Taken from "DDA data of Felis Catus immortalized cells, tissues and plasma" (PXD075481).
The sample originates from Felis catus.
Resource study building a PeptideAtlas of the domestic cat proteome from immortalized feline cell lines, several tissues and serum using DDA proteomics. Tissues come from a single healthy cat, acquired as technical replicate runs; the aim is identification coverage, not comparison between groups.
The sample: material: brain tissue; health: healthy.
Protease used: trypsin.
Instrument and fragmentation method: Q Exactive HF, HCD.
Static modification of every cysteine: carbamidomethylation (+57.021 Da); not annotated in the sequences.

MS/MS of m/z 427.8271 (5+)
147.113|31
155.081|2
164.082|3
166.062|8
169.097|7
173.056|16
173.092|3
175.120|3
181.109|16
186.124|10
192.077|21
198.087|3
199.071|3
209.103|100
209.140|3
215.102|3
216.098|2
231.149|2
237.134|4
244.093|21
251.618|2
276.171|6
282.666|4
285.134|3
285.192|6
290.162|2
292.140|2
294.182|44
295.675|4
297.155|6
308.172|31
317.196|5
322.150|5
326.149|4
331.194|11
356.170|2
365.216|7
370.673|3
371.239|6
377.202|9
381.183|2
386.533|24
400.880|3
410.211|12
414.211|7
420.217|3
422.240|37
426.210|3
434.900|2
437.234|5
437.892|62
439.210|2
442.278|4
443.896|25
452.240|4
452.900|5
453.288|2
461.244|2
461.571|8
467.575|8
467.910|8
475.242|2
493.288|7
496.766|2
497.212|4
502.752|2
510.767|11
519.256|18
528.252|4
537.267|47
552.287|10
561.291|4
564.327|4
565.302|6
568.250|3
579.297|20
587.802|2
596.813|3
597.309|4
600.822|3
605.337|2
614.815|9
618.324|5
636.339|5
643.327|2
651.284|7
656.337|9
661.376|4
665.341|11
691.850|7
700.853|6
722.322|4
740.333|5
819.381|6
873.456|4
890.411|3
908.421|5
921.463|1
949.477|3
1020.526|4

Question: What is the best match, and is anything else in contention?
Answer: AHVGKPAPDFHATAVVDGAFK, probability 99%

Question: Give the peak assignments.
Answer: 147.113 y1; 155.081 int. AT-H2O; 169.097 int. PA; 173.056 int. DG; 173.092 int. AT; 181.109 a2; 186.124 int. GK; 209.103 b2; 209.140 int. HV-CO; 215.102 int. VD; 237.134 int. HV; 244.093 int. DGA; 276.171 y2-H2O; 285.134 int. FH; 285.192 int. VGK; 290.162 b3-H2O; 294.182 y2; 295.675 b6(2+); 308.172 b3; 331.194 b7(2+); 356.170 int. FHA; 365.216 y3; 386.533 b11(3+); 410.211 b12(3+); 422.240 y4; 437.234 b9(2+); 443.896 b13(3+); 467.575 b14(3+); 467.910 b14(3+)+i; 493.288 b5; 497.212 int. PDFH; 510.767 b10(2+); 519.256 y5-H2O; 537.267 y5; 568.250 int. PDFHA; 579.297 b11(2+); 614.815 b12(2+); 618.324 y6-H2O; 636.339 y6; 656.337 b13-H2O(2+); 661.376 b7; 665.341 b13(2+); 691.850 b14-H2O(2+); 700.853 b14(2+); 873.456 b9; 921.463 b19(2+); 1020.526 b10